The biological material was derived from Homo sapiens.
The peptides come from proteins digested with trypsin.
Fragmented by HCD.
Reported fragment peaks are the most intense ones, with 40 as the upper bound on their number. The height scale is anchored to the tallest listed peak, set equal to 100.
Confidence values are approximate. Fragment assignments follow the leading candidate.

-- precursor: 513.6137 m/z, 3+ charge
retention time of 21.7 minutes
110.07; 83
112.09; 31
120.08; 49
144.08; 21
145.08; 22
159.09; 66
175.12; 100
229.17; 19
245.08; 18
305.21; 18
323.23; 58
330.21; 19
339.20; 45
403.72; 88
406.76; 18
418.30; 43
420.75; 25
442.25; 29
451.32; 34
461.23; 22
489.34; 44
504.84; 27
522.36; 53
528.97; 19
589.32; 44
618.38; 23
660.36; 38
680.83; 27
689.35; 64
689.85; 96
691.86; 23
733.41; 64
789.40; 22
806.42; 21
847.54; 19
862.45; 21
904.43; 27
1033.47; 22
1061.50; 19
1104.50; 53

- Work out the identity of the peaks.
  y1 +R (175.12); y5++ (339.20); y6 +E (806.42); y6++ (403.72); y7++ +D (461.23); b1 +(+304.21)-L (418.30); b2 +A (489.34); b3 +E (618.38); b4 +D (733.41); b5 +E (862.45); y3-NH3 (442.25); y4-NH3 (589.32); y5-NH3 (660.36); y6-NH3 (789.40); y7-NH3 (904.43); y8-NH3 (1033.47); y9-NH3 (1104.50); internal-ED (245.08); imm R-NH3 (112.09); imm F (120.08); intact tag (305.21)

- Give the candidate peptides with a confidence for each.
  (+304.21)-LAEDEAFQRR (0.99)

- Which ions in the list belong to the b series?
  b1, b2, b3, b4 and b5.

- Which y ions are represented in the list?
  y1, y5, y6 and y7.